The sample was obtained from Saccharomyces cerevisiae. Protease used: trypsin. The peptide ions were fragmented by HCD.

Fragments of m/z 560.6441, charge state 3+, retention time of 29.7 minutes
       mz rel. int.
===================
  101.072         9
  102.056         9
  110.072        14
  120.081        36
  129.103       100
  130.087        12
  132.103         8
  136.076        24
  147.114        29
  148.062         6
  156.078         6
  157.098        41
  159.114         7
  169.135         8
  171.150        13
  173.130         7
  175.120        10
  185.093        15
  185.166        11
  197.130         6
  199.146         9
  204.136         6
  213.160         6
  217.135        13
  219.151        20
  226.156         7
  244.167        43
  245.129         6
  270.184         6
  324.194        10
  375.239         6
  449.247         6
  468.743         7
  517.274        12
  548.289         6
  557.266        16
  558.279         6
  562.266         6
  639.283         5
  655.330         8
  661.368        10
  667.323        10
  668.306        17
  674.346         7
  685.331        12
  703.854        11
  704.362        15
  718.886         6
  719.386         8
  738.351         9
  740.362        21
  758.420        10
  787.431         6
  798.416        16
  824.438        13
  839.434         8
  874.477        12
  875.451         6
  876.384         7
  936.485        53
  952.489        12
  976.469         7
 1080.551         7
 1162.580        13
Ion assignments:
Q immonium 101.072
y1-H2O 129.103
y1-NH3 130.087
Y immonium 136.076
y1 147.114
y2-H2O 226.156
y2 244.167
b4 548.289
b5 661.368
b11++ 718.886
b11++ iso1 719.386
b6 824.438
b7 952.489
b8 1080.551
Best match: LRDYIYQQLKDPK
Confidence: confident
Alternatives: none
Mods: none; Theoretical neutral mass: 1678.9043 Da; Share of listed intensity explained: 33%; Backbone bonds with an ion: 7 of 12; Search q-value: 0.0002; From protein: ATP-dependent RNA helicase SUV3, mitochondrial (SUV3, P32580); Protein positions: 116-128; Species: Saccharomyces cerevisiae; Precursor neutral mass: 1678.910 Da; Stretches of unproven order: L1-Y4, L9-D11